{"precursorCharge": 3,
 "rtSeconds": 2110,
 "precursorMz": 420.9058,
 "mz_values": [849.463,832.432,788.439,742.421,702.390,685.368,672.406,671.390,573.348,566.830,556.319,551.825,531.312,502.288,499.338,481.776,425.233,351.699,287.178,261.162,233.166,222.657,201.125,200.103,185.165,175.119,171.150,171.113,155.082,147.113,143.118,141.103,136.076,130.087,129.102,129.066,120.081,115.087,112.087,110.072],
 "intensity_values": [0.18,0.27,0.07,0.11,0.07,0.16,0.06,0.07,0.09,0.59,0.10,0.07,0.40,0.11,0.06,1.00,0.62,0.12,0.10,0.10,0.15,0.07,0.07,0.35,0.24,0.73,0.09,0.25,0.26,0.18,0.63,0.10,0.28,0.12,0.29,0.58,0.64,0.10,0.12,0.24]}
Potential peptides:
#1 GAAVIFEEIRR - 99%
PTMs: none; Elemental formula: C56H93N17O16; Calculated mass: 1259.6986 Da; Precursor error: -2.4 ppm; Share of listed intensity explained: 74%; Bond coverage: 8 of 10; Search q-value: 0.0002; Residues the ladder does not order: G1-A2, I9-R10
Annotated peaks:
  481.776 y7++
  175.119 y1
  120.081 immonium F
  143.118 internal AV-CO
  425.233 y6++
  566.830 y9++
  129.066 b2
  531.312 y8++
  200.103 b3
  832.432 y6-NH3
  171.113 internal AV
  849.463 y6
  685.368 y5-NH3
  233.166 internal IF-CO
  112.087 immonium R-NH3
  351.699 y5++
  287.178 y4++
  261.162 internal IF
  556.319 y4-NH3
  573.348 y4
  702.390 y5
  222.657 y3++

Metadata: The peptides result from digestion with trypsin. MS/MS fragmentation: HCD.